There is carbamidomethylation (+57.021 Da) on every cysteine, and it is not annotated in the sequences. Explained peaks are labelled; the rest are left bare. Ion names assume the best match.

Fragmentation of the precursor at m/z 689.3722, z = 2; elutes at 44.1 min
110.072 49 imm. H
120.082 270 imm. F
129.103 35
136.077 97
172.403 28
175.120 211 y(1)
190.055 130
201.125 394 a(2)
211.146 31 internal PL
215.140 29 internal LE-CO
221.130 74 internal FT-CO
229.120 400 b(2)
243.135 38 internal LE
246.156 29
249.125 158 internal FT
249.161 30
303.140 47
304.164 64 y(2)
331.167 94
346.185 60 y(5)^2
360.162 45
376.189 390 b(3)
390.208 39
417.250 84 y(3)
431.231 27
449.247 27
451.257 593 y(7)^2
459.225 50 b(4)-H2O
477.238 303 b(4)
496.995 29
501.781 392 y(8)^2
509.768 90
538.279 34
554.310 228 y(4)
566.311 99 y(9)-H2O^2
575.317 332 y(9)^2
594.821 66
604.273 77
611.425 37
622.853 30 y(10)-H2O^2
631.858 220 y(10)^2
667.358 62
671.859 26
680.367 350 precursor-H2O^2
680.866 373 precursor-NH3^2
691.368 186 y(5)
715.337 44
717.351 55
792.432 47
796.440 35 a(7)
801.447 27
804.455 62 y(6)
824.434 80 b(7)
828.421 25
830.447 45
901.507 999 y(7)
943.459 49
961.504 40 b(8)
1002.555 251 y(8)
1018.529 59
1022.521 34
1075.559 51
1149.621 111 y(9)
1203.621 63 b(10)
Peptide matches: {"DLFTPLHHLER": 0.99}
Modifications: none | Chemical formula: C63H96N18O17 | Calculated mass: 1376.7201 Da | Precursor mass error: +7.1 ppm | Bond coverage: 10 of 10 | From protein: Leucine-rich repeat-containing protein 4C (LRRC4C, Q9HCJ2) | Location: 285-295 | Protein's organism: Homo sapiens | Order taken from the database: none

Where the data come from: The sample is from Homo sapiens. Peptides were fragmented with HCD.